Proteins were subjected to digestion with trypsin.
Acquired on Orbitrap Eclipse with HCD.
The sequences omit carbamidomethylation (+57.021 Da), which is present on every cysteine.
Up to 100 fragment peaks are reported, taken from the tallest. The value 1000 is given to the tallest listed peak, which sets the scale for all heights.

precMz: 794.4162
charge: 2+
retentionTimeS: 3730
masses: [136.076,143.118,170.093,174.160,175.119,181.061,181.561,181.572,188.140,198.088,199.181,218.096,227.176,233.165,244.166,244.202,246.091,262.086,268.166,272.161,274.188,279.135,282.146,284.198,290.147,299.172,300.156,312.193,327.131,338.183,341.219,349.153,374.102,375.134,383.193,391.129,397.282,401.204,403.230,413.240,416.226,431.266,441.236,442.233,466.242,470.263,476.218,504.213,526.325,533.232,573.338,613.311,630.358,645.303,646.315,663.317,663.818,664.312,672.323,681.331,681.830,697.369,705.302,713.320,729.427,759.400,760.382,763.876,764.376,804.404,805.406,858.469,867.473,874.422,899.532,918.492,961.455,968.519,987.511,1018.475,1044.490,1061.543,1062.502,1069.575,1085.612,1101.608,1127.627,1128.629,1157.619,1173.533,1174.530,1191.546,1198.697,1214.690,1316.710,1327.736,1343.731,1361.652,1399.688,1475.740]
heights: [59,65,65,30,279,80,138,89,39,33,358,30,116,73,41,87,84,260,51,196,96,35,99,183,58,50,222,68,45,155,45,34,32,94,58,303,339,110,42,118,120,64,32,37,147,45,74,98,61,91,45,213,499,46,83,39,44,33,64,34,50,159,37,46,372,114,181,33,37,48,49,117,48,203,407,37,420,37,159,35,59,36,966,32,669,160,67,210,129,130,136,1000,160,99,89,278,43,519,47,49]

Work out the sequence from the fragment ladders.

A precursor at m/z 794.4162 with charge 2+ means a neutral mass of 1586.818 Da.

y series, read from the C-terminus, starting from water plus a proton (19.018):
y1 175.119: +156.101 = R
y2 338.183: +163.064 = Y
y3 466.242: +128.059 = Q
y4 613.311: +147.069 = F
y5 760.382: +147.071 = F
y6 874.422: +114.040 = N
y7 961.455: +87.033 = S
y8 1062.502: +101.047 = T
y9 1191.546: +129.044 = E
y? 1361.652: +170.106 = perhaps A + V, or G + L/I (order unknown)
MH+ - last y ion: 226.17 = perhaps L/I + L/I

Stepping through the b ions from the N-terminus, beginning from a proton (1.007):
b2 227.176: +226.169 = perhaps L/I + L/I
b? 397.282: +170.106 = perhaps A + V, or G + L/I (order unknown)
b? 526.325: +129.043 = E

These steps get as far as <gap 226.169><gap 170.106>ETSNFFQYR, leaving the gaps open.

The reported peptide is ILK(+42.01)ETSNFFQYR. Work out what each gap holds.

IL accounts for the 226.169 gap (calc. 226.168).
K(+42.01) accounts for the 170.106 gap (calc. 170.106).
Its calculated mass is 1586.809 Da, and the precursor gives 1586.818.

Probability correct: 0.99
What each peak is:
1191.546	y9
1062.502	y8
1361.652	y10
961.455	y7
199.181	a2
397.282	b3
175.119	y1
300.156	internal-K(+42.01)E
613.311	y4
874.422	y6
272.161	internal-K(+42.01)E-CO
284.198	internal-LK(+42.01)
760.382	y5
338.183	y2
466.242	y3
1174.530	y9-H2O M+1
1173.533	y9-H2O
413.240	internal-LK(+42.01)E
227.176	b2
401.204	internal-K(+42.01)ET
282.146	internal-K(+42.01)E-H2O
143.118	imm(K(ac))
672.323	y10-H2O++
526.325	b4
1044.490	y8-H2O
136.076	imm(Y)
383.193	internal-K(+42.01)ET-H2O
681.830	y10++ M+1
349.153	internal-SNF
681.331	y10++